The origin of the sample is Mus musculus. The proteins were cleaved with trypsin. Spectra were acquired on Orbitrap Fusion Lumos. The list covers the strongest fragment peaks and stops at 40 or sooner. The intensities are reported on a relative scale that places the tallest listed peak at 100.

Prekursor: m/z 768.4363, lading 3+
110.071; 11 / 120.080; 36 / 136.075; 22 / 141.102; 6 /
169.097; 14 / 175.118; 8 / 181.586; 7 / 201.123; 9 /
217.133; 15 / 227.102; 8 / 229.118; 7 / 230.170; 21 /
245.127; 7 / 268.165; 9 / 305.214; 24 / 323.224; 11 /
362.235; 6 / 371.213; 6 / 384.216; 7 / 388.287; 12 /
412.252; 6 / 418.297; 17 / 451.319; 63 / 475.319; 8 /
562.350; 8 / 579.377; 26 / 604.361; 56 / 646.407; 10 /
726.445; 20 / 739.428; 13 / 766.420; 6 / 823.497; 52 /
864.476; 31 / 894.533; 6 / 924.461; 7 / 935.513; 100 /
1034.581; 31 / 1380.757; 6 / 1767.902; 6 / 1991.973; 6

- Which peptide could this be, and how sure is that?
  (tmtpro)-GLEYPAVVEFAPFQK(tmtpro), 0.99

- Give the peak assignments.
  immonium F 120.080
immonium Y 136.075
PA-28 internal 141.102
PA internal 169.097
VE-28 internal 201.123
PF-28 internal 217.133
VE internal 229.118
PF internal 245.127
PAV internal 268.165
whole tag 305.214
b1 362.235
y4^2 412.252
y1 451.319
b2 475.319
y2-17 562.350
y2 579.377
b3 604.361
y3 726.445
y4 823.497
b5 864.476
y5 894.533
b6 935.513
b7 1034.581

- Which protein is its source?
  UPF3 regulator of nonsense transcripts homolog A (Yeast) (Upf3a, Q3ULJ3), residues 139 to 153 (not unique: other genes encoding it, 1).

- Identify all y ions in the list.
  y1, y2, y3, y4 and y5.

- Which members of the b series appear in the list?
  b1, b2, b3, b5, b6 and b7.

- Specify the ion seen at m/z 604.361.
  At m/z 604.361: b3, corresponding to the first 3 residues (GLE), charge 1+.